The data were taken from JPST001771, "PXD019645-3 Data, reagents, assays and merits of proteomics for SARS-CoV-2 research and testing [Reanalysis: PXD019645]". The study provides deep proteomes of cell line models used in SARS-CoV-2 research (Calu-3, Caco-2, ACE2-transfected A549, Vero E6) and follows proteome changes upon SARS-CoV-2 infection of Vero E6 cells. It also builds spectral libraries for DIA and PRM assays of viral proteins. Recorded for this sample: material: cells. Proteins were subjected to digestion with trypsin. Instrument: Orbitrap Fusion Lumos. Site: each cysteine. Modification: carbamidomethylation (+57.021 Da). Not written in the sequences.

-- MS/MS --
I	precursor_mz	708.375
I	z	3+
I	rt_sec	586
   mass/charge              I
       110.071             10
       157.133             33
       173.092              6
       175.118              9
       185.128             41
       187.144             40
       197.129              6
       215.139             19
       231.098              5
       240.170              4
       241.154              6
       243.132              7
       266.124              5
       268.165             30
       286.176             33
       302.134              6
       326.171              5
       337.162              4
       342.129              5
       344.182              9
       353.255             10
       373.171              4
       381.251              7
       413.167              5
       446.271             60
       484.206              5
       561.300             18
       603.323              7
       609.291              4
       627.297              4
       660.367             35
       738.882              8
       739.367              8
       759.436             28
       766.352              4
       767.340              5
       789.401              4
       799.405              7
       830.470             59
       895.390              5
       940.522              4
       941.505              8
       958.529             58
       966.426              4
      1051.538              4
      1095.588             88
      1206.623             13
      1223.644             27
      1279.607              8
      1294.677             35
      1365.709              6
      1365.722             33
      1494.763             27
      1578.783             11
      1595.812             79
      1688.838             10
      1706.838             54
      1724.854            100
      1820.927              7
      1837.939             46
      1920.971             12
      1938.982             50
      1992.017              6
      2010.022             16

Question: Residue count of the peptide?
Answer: The peptide has 20 residues.

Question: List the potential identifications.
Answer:
1. LATLETEAAQHQAVVDGLTR | confident, 99%

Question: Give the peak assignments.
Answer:
m/z 110.071: immonium H
m/z 157.133: a2
m/z 173.092: int(AT)
m/z 175.118: y1
m/z 185.128: b2
m/z 187.144: int(TL-CO)
m/z 197.129: int(TL-H2O)
m/z 215.139: int(TL)
m/z 231.098: int(ET)
m/z 243.132: int(LE)
m/z 266.124: int(QH)
m/z 268.165: b3-H2O
m/z 286.176: b3
m/z 302.134: int(TEA)
m/z 326.171: int(TLE-H2O)
m/z 337.162: int(AQH)
m/z 344.182: int(TLE)
m/z 373.171: int(TEAA)
m/z 381.251: b4-H2O
m/z 446.271: y4
m/z 561.300: y5
m/z 603.323: y11-H2O++
m/z 660.367: y6
m/z 738.882: y14-H2O++
m/z 739.367: y14-NH3++
m/z 759.436: y7
m/z 789.401: y15-H2O++
m/z 830.470: y8
m/z 940.522: y9-H2O
m/z 941.505: y9-NH3
m/z 958.529: y9
m/z 1095.588: y10
m/z 1206.623: y11-NH3
m/z 1223.644: y11
m/z 1294.677: y12
m/z 1365.722: y13
m/z 1494.763: y14
m/z 1578.783: y15-NH3
m/z 1595.812: y15
m/z 1706.838: y16-H2O
m/z 1724.854: y16
m/z 1837.939: y17
m/z 1920.971: y18-H2O
m/z 1938.982: y18
m/z 1992.017: y19-H2O
m/z 2010.022: y19

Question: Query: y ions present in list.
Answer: y1, y4, y5, y6, y7, y8, y9, y10, y11, y12, y13, y14, y15, y16, y17, y18 and y19.

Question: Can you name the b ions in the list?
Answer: b2 and b3.

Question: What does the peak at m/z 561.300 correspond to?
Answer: Assignment for m/z 561.300: y5, i.e. the last 5 residues (DGLTR), charge 1+.

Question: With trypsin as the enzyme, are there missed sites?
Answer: None were missed.